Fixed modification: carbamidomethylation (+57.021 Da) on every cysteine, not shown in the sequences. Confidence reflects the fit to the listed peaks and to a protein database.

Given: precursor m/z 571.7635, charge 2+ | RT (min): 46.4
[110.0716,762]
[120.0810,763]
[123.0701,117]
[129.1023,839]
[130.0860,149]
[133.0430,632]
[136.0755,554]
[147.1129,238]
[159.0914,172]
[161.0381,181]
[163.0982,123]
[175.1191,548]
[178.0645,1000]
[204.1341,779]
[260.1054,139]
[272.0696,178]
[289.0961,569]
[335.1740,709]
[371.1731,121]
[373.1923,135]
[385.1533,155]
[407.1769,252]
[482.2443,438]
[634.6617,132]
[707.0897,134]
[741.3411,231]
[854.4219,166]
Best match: CQLCVFMGK, high
Modified residues: only the fixed ones | Formula: C48H79N13O13S3 | Monoisotopic mass: 1141.5082 Da | Precursor error: +3.7 ppm | Bonds covered: 6 of 8 | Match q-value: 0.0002 | Precursor neutral mass: 1141.512 Da | Order taken from the database: C1-Q2, C4-V5
Annotation: 120.0810 (imm F), 129.1023 (y(1)-18), 130.0860 (y(1)-17), 133.0430 (a(1)), 147.1129 (y(1)), 204.1341 (y(2)), 260.1054 (int(CV)), 272.0696 (b(2)-17), 289.0961 (b(2)), 335.1740 (y(3)), 371.1731 (y(6)^2), 373.1923 (int(LCV)), 385.1533 (b(3)-17), 407.1769 (int(CVF)), 482.2443 (y(4)), 741.3411 (y(6)), 854.4219 (y(7))

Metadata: Material from Homo sapiens was analysed. Experimental condition: run type: fraction series; material: kidney cortex biopsy, pooled; fraction: gel slice 14. Enzyme: trypsin. Instrument for these spectra: Q Exactive HF.